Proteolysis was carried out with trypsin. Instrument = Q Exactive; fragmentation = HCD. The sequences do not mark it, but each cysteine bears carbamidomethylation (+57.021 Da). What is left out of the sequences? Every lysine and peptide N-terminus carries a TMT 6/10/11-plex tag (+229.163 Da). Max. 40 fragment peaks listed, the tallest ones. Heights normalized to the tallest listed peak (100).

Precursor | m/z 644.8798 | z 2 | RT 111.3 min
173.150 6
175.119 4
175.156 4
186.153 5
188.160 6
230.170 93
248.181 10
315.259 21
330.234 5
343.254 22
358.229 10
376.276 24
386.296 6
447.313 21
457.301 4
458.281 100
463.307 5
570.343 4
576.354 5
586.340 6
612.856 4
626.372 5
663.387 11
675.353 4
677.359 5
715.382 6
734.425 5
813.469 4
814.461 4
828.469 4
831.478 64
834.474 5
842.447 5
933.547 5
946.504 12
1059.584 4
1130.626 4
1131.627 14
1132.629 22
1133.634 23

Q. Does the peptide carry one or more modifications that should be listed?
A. None.

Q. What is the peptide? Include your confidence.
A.
- IDPASEAK	0.99

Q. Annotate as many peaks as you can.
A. cleaved tag = 230.170; a1+ = 315.259; b1+ = 343.254; y1+ = 376.276; y2+ = 447.313; b2+ = 458.281; y3+ = 576.354; b4+ = 626.372; y4+ = 663.387; y5+ = 734.425; y6-H2O+ = 813.469; y6+ = 831.478; b6+ = 842.447; y7+ = 946.504

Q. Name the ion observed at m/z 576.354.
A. For m/z 576.354, the assignment is y3+: the last 3 residues (EAK), charge 1+.